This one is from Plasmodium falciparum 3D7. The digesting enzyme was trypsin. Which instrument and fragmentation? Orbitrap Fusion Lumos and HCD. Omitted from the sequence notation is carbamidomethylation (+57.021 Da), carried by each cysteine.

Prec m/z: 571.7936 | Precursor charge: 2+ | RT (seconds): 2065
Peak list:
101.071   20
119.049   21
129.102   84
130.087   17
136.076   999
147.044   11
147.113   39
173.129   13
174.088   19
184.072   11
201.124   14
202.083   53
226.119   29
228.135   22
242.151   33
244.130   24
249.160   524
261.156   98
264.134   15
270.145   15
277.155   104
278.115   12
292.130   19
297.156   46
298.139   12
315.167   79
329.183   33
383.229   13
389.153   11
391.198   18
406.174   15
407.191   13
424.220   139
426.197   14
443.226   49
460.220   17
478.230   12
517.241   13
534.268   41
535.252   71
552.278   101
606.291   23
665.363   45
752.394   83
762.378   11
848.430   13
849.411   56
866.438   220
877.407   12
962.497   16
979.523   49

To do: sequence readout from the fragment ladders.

Precursor record: m/z 571.7936 | charge 2+ | neutral mass 1141.573 Da.

y ions: C-terminus first, starting mass water plus a proton (19.018):
y1 147.113: +128.095 = K
y2 261.156: +114.043 = N
y3 424.220: +163.064 = Y
y4 552.278: +128.058 = Q
y5 665.363: +113.085 = L/I
y6 752.394: +87.031 = S
y7 866.438: +114.044 = N
y8 979.523: +113.085 = L/I
The whole peptide (MH+) lies 163.06 above the last y ion, matching Y

b series, reading in from the N-terminus, initial value a proton (1.007):
b2 277.155: +276.148 = a gap that fits L/I + Y (order open)
b3 391.198: +114.043 = N
b4 478.230: +87.032 = S

The peptide assignment is YLNSIQYNK, for which the calculated mass is 1141.577 Da. These steps cannot tell L from I.

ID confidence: confident
Peak identities: [(147.113, "y1"), (261.156, "y2"), (424.220, "y3"), (552.278, "y4"), (665.363, "y5"), (752.394, "y6"), (866.438, "y7"), (979.523, "y8"), (277.155, "b2"), (391.198, "b3"), (478.230, "b4"), (129.102, "y1-H2O"), (130.087, "y1-NH3"), (244.130, "y2-NH3"), (407.191, "y3-NH3"), (534.268, "y4-H2O"), (535.252, "y4-NH3"), (848.430, "y7-H2O"), (849.411, "y7-NH3"), (962.497, "y8-NH3"), (460.220, "b4-H2O"), (249.160, "a2"), (173.129, "internal-SI-CO"), (174.088, "internal-NS-CO"), (184.072, "internal-NS-H2O"), (201.124, "internal-SI"), (202.083, "internal-NS"), (228.135, "internal-LN"), (242.151, "internal-IQ"), (264.134, "internal-QY-CO"), (278.115, "internal-YN"), (292.130, "internal-QY"), (297.156, "internal-LNS-H2O"), (315.167, "internal-LNS"), (329.183, "internal-SIQ"), (406.174, "internal-QYN"), (443.226, "internal-NSIQ"), (101.071, "imm. Q"), (136.076, "imm. Y")]